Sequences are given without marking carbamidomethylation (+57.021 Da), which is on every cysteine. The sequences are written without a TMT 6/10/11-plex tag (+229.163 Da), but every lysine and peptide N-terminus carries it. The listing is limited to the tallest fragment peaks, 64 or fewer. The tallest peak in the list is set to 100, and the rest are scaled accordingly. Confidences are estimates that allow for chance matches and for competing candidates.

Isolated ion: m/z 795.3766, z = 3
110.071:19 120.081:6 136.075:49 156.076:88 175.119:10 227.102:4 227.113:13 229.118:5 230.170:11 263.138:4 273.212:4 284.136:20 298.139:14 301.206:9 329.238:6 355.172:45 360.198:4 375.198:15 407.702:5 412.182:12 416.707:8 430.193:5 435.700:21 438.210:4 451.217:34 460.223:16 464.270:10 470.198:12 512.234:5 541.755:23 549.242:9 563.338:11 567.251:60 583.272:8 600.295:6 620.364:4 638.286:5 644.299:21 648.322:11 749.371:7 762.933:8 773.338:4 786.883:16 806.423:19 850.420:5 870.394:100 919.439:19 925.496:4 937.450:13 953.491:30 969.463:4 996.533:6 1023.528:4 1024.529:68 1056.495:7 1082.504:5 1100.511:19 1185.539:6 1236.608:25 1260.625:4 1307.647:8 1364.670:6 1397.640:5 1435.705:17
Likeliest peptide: M(+15.99)DGVTTSYVESVPEGPDAER
Reliability: firm, 99%
Elemental formula: C97[13C]4H159N24[15N]O39S
Monoisotopic mass: 2383.1052 Da
Mass error: +1.2 ppm
Share of listed intensity explained: 36%
Protein's organism: Oceanidesulfovibrio marinus
Stretches of unproven order: M1-V4, G15-D17, A18-E19
Assigned peaks: Y immonium at 136.08; y1 at 175.12; tag ion at 230.17; y3 at 375.20; y8++ at 435.70; int TSYV at 451.22; y6 at 644.30; b4 at 648.32; b5 at 749.37; y7 at 773.34; b6 at 850.42; y8 at 870.39; b7-H2O at 919.44; b7 at 937.45; y9 at 969.46; y10 at 1056.50; b8-H2O at 1082.50; b8 at 1100.51; y11 at 1185.54; b11-H2O at 1397.64

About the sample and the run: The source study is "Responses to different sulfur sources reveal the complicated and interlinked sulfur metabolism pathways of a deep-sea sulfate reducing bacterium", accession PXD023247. Species sampled: Oceanidesulfovibrio marinus. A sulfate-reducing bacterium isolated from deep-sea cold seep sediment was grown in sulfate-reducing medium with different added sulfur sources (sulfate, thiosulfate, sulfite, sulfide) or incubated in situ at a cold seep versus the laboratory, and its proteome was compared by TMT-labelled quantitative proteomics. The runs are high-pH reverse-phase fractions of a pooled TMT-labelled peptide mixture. Recorded for this sample: run type: fraction series; strain: CS1; material: cells. The peptides result from digestion with trypsin. The instrument was Q Exactive Plus, and the fragmentation method was HCD.